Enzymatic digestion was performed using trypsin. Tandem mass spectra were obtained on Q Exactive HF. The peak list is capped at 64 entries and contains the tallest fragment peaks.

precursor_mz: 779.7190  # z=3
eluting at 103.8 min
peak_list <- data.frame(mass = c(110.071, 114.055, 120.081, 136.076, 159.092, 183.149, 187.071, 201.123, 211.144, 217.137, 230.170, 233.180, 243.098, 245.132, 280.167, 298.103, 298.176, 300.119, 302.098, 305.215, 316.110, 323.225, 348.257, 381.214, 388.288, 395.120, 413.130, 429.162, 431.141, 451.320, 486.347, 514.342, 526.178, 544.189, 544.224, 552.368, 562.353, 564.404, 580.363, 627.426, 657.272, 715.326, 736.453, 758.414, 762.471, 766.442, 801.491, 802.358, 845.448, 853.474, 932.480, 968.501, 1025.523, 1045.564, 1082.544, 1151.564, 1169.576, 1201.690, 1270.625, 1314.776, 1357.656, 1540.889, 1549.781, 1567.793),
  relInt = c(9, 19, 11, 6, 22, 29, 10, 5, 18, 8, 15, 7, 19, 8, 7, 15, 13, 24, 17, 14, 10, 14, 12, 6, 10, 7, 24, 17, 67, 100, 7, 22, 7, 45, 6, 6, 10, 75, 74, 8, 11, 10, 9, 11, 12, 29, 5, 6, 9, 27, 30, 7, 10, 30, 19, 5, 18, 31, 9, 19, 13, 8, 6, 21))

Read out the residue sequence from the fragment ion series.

Precursor m/z 779.7190, charge 3+, neutral mass 2336.135 Da.

Take water plus a proton (19.018) as the start and read the y series from the C-terminus:
y1 451.320: +432.302 = K(+304.21)
y2 580.363: +129.043 = E
y3 766.442: +186.079 = W
y4 853.474: +87.032 = S
y5 968.501: +115.027 = D
y6 1025.523: +57.022 = G
y7 1082.544: +57.021 = G
y8 1169.576: +87.032 = S
y9 1270.625: +101.049 = T
y10 1357.656: +87.031 = S
y12 1567.793: +210.137 = a gap (could be L/I + P, in either order)
Mass difference, last y ion to MH+: 769.35 = a gap (residues unknown)

Series: b; read from: N-terminus; start: a proton (1.007):
b1 114.055: +113.048 = A with the terminal +42.01
b2 243.098: +129.043 = E
b3 300.119: +57.021 = G
b4 429.162: +129.043 = E
b5 544.189: +115.027 = D
b6 657.272: +113.083 = L/I

b 657.272 plus y 1567.793 differs from the neutral mass plus two protons by 113.08 = L/I

Partial sequence: (+42.01)-AEGEDLL[gap 210.137]STSGGDSWEK(+304.21). L stands for leucine or isoleucine, which have the same mass.

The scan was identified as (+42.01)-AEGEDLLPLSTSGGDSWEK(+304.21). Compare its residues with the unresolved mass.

The gap of 210.137 is PL, calculated 210.137.
Its calculated mass is 2336.134 Da, and the precursor gives 2336.135.

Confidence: 99%
Ion assignments: y1 = 451.320, y2 = 580.363, y3 = 766.442, y4 = 853.474, y5 = 968.501, y6 = 1025.523, y7 = 1082.544, y8 = 1169.576, y9 = 1270.625, y10 = 1357.656, y12 = 1567.793, b1 = 114.055, b2 = 243.098, b3 = 300.119, b4 = 429.162, b5 = 544.189, b6 = 657.272, y2-H2O = 562.353, y8-H2O = 1151.564, y12-H2O = 1549.781, b5-H2O = 526.178, LP-CO internal = 183.149, EG internal = 187.071, LS internal = 201.123, LP internal = 211.144, PLS-H2O internal = 280.167, PLS internal = 298.176, GED internal = 302.098, EGED internal = 431.141, imm. W = 159.092, cleaved tag = 305.215